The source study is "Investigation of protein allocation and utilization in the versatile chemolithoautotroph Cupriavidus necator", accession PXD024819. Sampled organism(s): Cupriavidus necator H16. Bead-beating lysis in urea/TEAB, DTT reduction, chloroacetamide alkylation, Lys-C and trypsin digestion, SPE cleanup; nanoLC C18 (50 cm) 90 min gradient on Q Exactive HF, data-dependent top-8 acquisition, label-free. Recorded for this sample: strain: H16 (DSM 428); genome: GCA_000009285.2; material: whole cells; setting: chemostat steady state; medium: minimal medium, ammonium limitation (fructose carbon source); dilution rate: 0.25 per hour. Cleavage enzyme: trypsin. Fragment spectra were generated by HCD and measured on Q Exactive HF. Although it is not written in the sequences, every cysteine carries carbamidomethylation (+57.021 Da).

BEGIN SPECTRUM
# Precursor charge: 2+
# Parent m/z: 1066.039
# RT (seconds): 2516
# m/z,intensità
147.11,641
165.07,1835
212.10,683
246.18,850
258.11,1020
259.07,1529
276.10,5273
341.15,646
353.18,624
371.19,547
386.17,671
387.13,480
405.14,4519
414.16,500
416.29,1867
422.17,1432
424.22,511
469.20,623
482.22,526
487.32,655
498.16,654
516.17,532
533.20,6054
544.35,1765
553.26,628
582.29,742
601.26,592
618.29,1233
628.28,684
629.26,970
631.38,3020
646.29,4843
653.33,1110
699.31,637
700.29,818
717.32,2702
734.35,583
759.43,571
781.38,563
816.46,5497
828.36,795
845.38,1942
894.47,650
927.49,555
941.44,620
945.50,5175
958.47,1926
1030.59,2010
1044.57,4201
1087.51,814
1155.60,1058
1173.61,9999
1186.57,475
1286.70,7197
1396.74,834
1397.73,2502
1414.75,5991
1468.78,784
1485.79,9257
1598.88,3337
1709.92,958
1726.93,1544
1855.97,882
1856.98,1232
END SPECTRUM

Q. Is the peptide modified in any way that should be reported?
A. Yes, oxidation on M1.

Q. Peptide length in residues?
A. A total of 20 residues.

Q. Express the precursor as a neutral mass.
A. Applying (m/z − 1.00728) × 2 yields 2130.063 Da.

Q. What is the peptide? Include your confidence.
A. M(+15.99)QEQLAQIEVEGQSGAGLVK (prob. 0.99)

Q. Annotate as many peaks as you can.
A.
* 147.11 = y1+
* 212.10 = b2-CH4SO+
* 246.18 = y2+
* 258.11 = int(QE)
* 259.07 = b2-NH3+
* 276.10 = b2+
* 341.15 = b3-CH4SO+
* 353.18 = int(EQL-H2O)
* 371.19 = int(EQL)
* 386.17 = int(QEQ)
* 387.13 = b3-H2O+
* 405.14 = b3+
* 416.29 = y4+
* 469.20 = b4-CH4SO+
* 487.32 = y5+
* 516.17 = b4-NH3+
* 533.20 = b4+
* 544.35 = y6+
* 582.29 = b5-CH4SO+
* 618.29 = a5+
* 628.28 = b5-H2O+
* 629.26 = b5-NH3+
* 631.38 = y7+
* 646.29 = b5+
* 653.33 = b6-CH4SO+
* 699.31 = b6-H2O+
* 700.29 = b6-NH3+
* 717.32 = b6+
* 759.43 = y8+
* 781.38 = b7-CH4SO+
* 816.46 = y9+
* 828.36 = b7-NH3+
* 845.38 = b7+
* 894.47 = b8-CH4SO+
* 927.49 = y10-H2O+
* 941.44 = b8-NH3+
* 945.50 = y10+
* 958.47 = b8+
* 1044.57 = y11+
* 1087.51 = b9+
* 1155.60 = y12-H2O+
* 1173.61 = y12+
* 1186.57 = b10+
* 1286.70 = y13+
* 1396.74 = y14-H2O+
* 1397.73 = y14-NH3+
* 1414.75 = y14+
* 1485.79 = y15+
* 1598.88 = y16+
* 1709.92 = y17-NH3+
* 1726.93 = y17+
* 1855.97 = y18+
* 1856.98 = y18+ 13C

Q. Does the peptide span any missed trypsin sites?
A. No missed sites.

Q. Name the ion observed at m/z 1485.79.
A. The ion y15+ accounts for m/z 1485.79: the last 15 residues (AQIEVEGQSGAGLVK), charge 1+.

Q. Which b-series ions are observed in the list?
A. b2, b3, b4, b5, b6, b7, b8, b9 and b10.